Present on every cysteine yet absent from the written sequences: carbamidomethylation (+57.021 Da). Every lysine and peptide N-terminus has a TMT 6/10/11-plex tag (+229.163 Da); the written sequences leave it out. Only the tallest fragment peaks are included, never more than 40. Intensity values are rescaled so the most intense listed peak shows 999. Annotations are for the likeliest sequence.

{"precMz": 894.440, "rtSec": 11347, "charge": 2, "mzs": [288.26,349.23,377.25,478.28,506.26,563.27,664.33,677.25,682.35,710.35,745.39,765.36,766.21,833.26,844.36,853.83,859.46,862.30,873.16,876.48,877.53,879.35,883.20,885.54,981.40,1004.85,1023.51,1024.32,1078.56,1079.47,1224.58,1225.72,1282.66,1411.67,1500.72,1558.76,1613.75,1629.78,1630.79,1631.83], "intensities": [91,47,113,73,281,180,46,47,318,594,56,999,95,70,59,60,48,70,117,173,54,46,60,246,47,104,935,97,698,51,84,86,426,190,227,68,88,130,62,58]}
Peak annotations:
288.26 y2 +LR
765.36 y6
981.40 y8 +TD
1078.56 y9 +P
1225.72 y10 +F
1282.66 y11 +G
1411.67 y12 +E
377.25 b1 +F
506.26 b2 +E
563.27 b3 +G
710.35 b4 +F
1023.51 b7 +PTD
1224.58 b9 +SN
1500.72 b11 +FE
1613.75 b12 +L
862.30 y7-H2O
349.23 a1
478.28 a2
682.35 a4
885.54 precursor-H2O^2+
766.21 y6 iso1
1024.32 b7 iso1
1079.47 y9 iso1
Candidate: FEGFPTDSNFELR
Confidence: 99%
PTMs: only the fixed ones
Theoretical neutral mass: 1786.8729 Da
Backbone bonds with an ion: 9 of 12
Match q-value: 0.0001
From protein: Prostaglandin reductase 1 (Ptgr1, P97584)
Organism: Rattus norvegicus
Observed mass: 1786.865 Da
Order not shown by the fragments: T6-D7, S8-N9, F10-E11

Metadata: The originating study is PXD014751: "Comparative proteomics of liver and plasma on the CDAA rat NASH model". Origin (species): Rattus norvegicus. Experimental condition: strain: Han Wistar (RjHan:WI); time: 12 weeks on diet; diet: CDAA and CSAA animals mixed in one TMT plex. Digestion: trypsin. Spectra were acquired by CID fragmentation; the instrument was Orbitrap Fusion Lumos. Low-resolution MS/MS; allow 0.5 m/z on fragment masses.